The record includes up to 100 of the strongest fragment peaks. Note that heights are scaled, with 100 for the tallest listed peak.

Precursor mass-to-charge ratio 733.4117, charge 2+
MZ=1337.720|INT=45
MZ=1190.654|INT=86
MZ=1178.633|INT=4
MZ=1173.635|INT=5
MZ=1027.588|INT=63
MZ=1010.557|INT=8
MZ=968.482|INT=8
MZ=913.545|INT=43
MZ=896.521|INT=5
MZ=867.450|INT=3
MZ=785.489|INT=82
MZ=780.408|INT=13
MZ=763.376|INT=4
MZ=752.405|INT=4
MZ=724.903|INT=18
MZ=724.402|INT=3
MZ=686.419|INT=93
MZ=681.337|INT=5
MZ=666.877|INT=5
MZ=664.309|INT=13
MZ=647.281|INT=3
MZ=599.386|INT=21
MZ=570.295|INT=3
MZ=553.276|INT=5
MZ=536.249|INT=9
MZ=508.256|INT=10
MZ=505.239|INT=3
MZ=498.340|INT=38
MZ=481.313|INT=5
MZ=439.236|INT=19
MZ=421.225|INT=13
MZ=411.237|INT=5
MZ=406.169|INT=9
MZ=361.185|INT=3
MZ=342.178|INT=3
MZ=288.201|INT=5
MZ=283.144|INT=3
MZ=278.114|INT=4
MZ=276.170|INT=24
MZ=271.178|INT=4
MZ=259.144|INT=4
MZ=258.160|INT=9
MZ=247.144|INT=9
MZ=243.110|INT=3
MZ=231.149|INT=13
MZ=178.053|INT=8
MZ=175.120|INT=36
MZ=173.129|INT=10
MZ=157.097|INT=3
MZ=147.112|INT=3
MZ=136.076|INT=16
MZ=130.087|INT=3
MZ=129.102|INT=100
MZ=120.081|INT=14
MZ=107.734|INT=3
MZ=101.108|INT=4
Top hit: KFYNQVSTPLLR
Posterior probability: 99%
Alternative assignments: none
Modifications: none | Precursor mass error: -0.0 ppm | Matched intensity: 80% | Species: Homo sapiens | Precursor neutral mass: 1464.809 Da
Explained peaks: {"a1": 101.108, "imm(F)": 120.081, "imm(Y)": 136.076, "y1": 175.120, "int NQ": 243.110, "b2-H2O": 258.160, "b2-NH3": 259.144, "y2-NH3": 271.178, "b2": 276.170, "int YN": 278.114, "y2": 288.201, "int NQV": 342.178, "int YNQ": 406.169, "a3": 411.237, "b3-H2O": 421.225, "b3": 439.236, "y4-NH3": 481.313, "y4": 498.340, "int YNQV": 505.239, "b4-NH3": 536.249, "b4": 553.276, "y5": 599.386, "b5-NH3": 664.309, "b5": 681.337, "y6": 686.419, "p-H2O++": 724.402, "p-NH3++": 724.903, "a6": 752.405, "b6-NH3": 763.376, "b6": 780.408, "y7": 785.489, "y8-NH3": 896.521, "y8": 913.545, "b8": 968.482, "y9-NH3": 1010.557, "y9": 1027.588, "y10-NH3": 1173.635, "b10": 1178.633, "y10": 1190.654, "y11": 1337.720}

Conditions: The sample material stems from Homo sapiens. The sample: material: depleted plasma; treatment: adalimumab; clinical group: axial spondyloarthritis, non-responder. Enzyme used for proteolysis: trypsin. The spectra were recorded on Q Exactive HF.